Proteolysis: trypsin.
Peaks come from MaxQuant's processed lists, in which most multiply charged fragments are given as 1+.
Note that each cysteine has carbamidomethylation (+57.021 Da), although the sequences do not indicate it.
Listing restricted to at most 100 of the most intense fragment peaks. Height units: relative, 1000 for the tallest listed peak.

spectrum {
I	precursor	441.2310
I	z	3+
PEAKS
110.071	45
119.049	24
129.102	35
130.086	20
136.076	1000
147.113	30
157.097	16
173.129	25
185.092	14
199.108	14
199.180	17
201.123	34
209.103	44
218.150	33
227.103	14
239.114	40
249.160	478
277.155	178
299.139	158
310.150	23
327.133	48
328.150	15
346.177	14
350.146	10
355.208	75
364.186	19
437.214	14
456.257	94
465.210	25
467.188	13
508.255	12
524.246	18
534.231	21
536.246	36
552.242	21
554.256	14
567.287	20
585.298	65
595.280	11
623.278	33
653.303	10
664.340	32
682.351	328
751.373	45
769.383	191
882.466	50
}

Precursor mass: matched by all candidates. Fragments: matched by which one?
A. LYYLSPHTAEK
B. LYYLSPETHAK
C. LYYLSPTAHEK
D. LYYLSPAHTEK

B, sequence LYYLSPETHAK.

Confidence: 99%
Peak labels: 110.071 is immonium H; 129.102 is y1-H2O; 130.086 is y1-NH3; 136.076 is immonium Y; 147.113 is y1; 157.097 is internal SP-CO; 185.092 is internal SP; 199.108 is internal PE-CO; 201.123 is y2-NH3; 209.103 is internal HA; 218.150 is y2; 227.103 is internal PE; 239.114 is internal TH; 249.160 is a2; 277.155 is b2; 299.139 is internal YY-CO; 310.150 is internal THA; 327.133 is internal YY; 328.150 is internal PET; 346.177 is internal YLS-H2O; 355.208 is y3; 364.186 is internal YLS; 456.257 is y4; 465.210 is internal PETH; 536.246 is internal PETHA; 567.287 is y5-H2O; 585.298 is y5; 664.340 is y6-H2O; 682.351 is y6; 751.373 is y7-H2O; 769.383 is y7; 882.466 is y8